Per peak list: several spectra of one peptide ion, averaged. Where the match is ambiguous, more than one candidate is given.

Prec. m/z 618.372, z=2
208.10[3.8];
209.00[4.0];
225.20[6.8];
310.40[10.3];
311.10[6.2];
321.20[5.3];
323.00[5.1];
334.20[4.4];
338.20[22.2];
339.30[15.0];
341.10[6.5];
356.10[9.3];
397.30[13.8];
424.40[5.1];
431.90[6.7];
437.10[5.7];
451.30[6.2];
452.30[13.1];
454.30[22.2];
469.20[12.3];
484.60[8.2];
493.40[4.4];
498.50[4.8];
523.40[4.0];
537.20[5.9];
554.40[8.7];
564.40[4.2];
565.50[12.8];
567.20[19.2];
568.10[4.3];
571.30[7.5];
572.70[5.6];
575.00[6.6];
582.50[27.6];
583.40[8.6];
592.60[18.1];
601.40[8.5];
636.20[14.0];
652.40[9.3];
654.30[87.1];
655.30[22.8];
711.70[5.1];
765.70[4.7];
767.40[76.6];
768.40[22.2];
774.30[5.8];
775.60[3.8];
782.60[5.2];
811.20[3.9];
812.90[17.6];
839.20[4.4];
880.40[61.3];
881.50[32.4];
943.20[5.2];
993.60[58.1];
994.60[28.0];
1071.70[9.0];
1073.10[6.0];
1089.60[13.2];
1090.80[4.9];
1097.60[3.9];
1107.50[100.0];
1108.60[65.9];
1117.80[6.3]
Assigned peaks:
  397.30 y3 +SYK
  454.30 y4 +G
  567.20 y5 +I
  654.30 y6 +S
  767.40 y7 +I
  880.40 y8 +L
  993.60 y9 +I
  1107.50 y10 +N
  356.10 b3 +KNI
  469.20 b4 +L
  582.50 b5 +I
  782.60 b7 +SI
  1089.60 b10 +GSY
  437.10 y4-NH3
  225.20 b2-H2O
  338.20 b3-H2O
  451.30 b4-H2O
  452.30 b4-NH3
  564.40 b5-H2O
  652.40 b6-NH3
  1071.70 b10-H2O
  554.40 y10^2 or a5
  568.10 y5 M+1
  583.40 b5 M+1
  655.30 y6 M+1
  768.40 y7 M+1
  881.50 y8 M+1
  994.60 y9 M+1
  1108.60 y10 M+1
Possible peptides:
1) KNILISIGSYK [very high, 99%]
Chemical formula: C57H98N14O16
Share of listed intensity explained: 76%
Source protein: Multifunctional protein ura1 (ura1, Q09794)
Position in protein: 1395-1405
Residues whose order the peaks leave open: S9-Y10

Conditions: The sample comes from Schizosaccharomyces pombe. Fragmented using CID. Low-resolution MS/MS; allow 0.5 m/z on fragment masses.